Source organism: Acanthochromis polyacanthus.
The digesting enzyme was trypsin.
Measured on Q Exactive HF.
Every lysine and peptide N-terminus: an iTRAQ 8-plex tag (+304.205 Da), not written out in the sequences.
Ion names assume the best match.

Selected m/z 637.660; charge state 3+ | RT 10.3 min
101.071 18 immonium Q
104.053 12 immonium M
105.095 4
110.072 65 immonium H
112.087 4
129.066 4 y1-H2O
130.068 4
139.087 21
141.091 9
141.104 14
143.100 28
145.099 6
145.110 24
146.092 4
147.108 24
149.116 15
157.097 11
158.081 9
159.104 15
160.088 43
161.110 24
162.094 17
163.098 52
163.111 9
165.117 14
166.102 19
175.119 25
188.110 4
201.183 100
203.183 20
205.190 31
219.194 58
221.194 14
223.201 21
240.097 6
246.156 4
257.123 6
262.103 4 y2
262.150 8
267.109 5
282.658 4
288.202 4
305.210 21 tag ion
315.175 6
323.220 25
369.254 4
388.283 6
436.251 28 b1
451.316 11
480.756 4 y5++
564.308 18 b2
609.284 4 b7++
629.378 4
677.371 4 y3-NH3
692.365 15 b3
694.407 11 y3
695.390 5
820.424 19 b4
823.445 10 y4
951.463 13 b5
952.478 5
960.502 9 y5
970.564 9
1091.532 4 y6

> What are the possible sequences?
MQQQMHEKDQ - 99%

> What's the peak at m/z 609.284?
At m/z 609.284 the ion is b7++, which denotes the first 7 residues (MQQQMHE), charge 2+.